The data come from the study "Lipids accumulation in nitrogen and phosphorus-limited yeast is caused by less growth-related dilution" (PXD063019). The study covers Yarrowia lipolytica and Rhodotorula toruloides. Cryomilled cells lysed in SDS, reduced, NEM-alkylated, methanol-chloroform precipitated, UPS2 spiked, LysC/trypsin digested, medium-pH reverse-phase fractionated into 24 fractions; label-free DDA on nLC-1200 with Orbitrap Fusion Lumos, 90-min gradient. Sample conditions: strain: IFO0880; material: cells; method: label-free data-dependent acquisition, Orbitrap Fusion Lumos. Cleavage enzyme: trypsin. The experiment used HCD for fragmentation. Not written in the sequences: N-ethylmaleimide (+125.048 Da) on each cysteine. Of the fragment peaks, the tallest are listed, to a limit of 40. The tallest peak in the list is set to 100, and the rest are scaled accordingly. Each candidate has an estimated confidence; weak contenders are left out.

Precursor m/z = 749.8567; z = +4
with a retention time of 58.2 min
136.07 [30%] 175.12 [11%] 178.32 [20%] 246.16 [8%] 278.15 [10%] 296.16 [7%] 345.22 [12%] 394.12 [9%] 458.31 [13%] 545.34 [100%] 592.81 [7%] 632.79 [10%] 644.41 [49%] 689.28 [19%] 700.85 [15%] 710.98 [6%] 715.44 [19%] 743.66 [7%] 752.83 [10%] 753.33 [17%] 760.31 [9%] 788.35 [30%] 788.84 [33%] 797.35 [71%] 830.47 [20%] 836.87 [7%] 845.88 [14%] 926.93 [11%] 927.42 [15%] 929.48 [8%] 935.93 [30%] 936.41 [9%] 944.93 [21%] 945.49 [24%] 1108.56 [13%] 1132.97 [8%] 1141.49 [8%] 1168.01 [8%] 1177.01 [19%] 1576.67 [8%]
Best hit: QHGYQQLSQAEHDAPPTYDDAVSLVAR
Estimated confidence: 90%
Mass error: -2.8 ppm
Matched intensity: 86%
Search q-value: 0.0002
Taxon: Rhodotorula toruloides
Precursor neutral mass: 2995.398 Da
Residues the ladder does not order: Q1-A14, P16-T17
Assigned peaks: y1 at 175.12 | y2 at 246.16 | y3 at 345.22 | y4 at 458.31 | y5 at 545.34 | y6 at 644.41 | y7 at 715.44 | y8 at 830.47 | y9 at 945.49 | y10 at 1108.56 | b14++ at 797.35 | b15++ at 845.88 | b17++ at 944.93 | b20++ at 1141.49 | b21++ at 1177.01 | b13-H2O++ at 752.83 | b13-NH3++ at 753.33 | b14-NH3 at 1576.67 | b14-H2O++ at 788.35 | b14-NH3++ at 788.84 | b15-H2O++ at 836.87 | b17-H2O++ at 935.93 | b17-NH3++ at 936.41 | b20-NH3++ at 1132.97 | b21-H2O++ at 1168.01 | int(PPT-H2O) at 278.15 | int(PPT) at 296.16 | int(YDD) at 394.12 | int(PPTYDD) at 689.28 | imm. Y at 136.07